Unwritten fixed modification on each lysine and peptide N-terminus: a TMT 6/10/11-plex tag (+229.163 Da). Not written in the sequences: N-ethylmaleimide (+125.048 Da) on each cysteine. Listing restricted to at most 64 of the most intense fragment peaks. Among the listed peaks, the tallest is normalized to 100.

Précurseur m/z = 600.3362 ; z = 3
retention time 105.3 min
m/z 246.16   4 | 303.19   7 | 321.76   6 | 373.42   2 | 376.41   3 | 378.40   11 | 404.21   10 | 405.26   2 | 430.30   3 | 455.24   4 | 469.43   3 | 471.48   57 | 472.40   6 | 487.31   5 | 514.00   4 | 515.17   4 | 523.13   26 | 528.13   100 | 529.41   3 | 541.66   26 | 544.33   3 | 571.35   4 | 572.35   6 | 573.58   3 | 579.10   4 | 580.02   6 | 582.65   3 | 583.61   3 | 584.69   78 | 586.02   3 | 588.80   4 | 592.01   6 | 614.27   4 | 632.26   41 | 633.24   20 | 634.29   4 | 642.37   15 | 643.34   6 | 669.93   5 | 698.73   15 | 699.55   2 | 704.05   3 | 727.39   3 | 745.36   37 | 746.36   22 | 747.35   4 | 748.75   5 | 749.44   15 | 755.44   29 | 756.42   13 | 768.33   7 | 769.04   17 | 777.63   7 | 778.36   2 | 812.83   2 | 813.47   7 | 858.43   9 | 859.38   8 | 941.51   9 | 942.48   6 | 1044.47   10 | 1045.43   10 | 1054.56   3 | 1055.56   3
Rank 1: VNQAIWLLCTGAR
Probability correct: 99%
Formula: C78[13C]4H132N21[15N]O21S; Cleavages seen: 9 of 12; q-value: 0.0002; Species: Mus musculus; Precursor neutral mass: 1797.987 Da
Annotated peaks: 528.13 b7 2+ | 584.69 b8 2+ | 471.48 b6 2+ | 632.26 y5 | 745.36 y6 | 755.44 b5 | 523.13 y8 2+ | 746.36 y6 13C | 633.24 y5 13C | 698.73 b9 2+ | 642.37 b4 | 756.42 b5 13C | 378.40 b5 2+ | 404.21 y4 | 1044.47 y8 | 858.43 y7 | 941.51 b6 | 303.19 y3 | 942.48 b6 13C | 643.34 b4 13C | 571.35 b3 | 246.16 y2 | 1054.56 b7 | 405.26 y4 13C

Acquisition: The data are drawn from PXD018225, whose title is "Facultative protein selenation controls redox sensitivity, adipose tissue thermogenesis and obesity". The sample comes from Mus musculus. Proteins were subjected to digestion with trypsin. Run on LTQ Orbitrap Velos, fragmented with CID. Fragments were measured at unit resolution, so match them within 0.5 m/z.